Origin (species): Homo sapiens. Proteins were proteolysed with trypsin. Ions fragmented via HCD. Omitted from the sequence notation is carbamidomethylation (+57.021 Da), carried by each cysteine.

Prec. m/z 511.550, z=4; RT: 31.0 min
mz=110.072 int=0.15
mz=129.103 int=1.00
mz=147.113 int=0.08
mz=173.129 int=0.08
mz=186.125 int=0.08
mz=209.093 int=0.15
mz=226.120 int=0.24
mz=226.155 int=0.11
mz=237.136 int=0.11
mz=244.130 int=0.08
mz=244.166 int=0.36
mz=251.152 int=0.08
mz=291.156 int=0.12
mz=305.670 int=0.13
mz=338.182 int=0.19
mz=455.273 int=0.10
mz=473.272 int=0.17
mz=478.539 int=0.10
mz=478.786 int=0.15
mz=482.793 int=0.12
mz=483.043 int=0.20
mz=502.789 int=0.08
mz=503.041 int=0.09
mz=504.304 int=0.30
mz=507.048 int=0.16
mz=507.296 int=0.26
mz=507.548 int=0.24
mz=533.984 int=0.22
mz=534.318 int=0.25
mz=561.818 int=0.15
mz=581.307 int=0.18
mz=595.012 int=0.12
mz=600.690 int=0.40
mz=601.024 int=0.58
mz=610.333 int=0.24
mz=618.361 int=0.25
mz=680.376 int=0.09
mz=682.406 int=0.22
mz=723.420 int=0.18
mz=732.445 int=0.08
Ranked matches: {"DKSIHVKLDVGKLHTQPK": "99%"}
Elemental formula: C91H155N27O26
Explained intensity: 89%
Backbone bonds with an ion: 13 of 17
Protein: Villin-like protein (VILL, O15195)
Order not shown by the fragments: S3-I4, V10-K12, T15-Q16
Assignments: 129.103: y1-H2O, 601.024: y16+++ isotope, 600.690: y16+++, 244.166: y2, 504.304: y9++, 507.296: precursor-NH3++++, 618.361: y11++, 534.318: y14+++ isotope, 507.548: precursor-NH3++++ isotope, 610.333: y5, 226.120: b2-H2O, 533.984: y14+++, 682.406: y12++, 483.043: y17++++ isotope, 338.182: internal-SIH, 723.420: y6, 581.307: b5, 473.272: y4, 507.048: precursor-H2O++++, 561.818: y10++, 110.072: imm H, 305.670: y5++, 482.793: y17++++, 291.156: b5++, 226.155: y2-H2O, 237.136: internal-HV, 455.273: y12+++, 680.376: b6, 147.113: y1, 186.125: internal-GK, 244.130: b2, 251.152: internal-IH